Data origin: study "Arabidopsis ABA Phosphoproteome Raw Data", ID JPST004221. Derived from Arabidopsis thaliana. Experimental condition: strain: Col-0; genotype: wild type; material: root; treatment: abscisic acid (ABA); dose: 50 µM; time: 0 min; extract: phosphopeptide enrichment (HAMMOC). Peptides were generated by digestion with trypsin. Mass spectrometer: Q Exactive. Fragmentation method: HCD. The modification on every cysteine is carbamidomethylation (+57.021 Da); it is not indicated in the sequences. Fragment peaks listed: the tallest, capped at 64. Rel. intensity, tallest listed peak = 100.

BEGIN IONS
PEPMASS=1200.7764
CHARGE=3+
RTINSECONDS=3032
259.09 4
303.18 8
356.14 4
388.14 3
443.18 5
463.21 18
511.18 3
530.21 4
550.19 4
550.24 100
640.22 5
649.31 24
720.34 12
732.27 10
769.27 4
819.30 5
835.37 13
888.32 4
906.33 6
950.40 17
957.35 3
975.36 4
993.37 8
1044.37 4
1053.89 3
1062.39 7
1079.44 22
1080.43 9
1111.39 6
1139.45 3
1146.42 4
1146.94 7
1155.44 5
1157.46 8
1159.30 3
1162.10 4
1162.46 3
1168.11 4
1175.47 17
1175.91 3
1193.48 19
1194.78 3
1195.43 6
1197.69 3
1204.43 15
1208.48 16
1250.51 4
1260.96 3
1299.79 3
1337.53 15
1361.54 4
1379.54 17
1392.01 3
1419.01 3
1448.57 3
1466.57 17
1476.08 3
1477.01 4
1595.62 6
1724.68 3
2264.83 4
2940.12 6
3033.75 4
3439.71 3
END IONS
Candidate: SPEESSDSSSSIGESS[Phospho]ENEEEEEEDDAVSCQR [likely]; SPEESSDSSSSIGES[Phospho]SENEEEEEEDDAVSCQR [long shot]
The peaks do not settle the modification site.
Observed mass: 3599.307 Da
Interpreted peaks, taking the likeliest candidate:
259.09 → internal-EE
303.18 → y2
356.14 → internal-PEE
388.14 → internal-EEE
443.18 → b4
463.21 → y3
530.21 → b5
550.24 → y4
649.31 → y5
720.34 → y6
732.27 → b7
819.30 → b8
835.37 → y7
888.32 → b9-H2O
906.33 → b9
950.40 → y8
975.36 → b10-H2O
993.37 → b10
1062.39 → b11-H2O
1079.44 → y9
1111.39 → y18++
1155.44 → y20-H3PO4++
1168.11 → prec-H3PO4+++
1175.47 → b12-H2O
1175.91 → y19++
1193.48 → b12
1194.78 → prec-H2O+++
1204.43 → y20++
1208.48 → y10
1250.51 → b13
1260.96 → y21++
1337.53 → y11
1361.54 → b14-H2O
1379.54 → b14
1448.57 → b15-H2O
1466.57 → b15
1595.62 → y13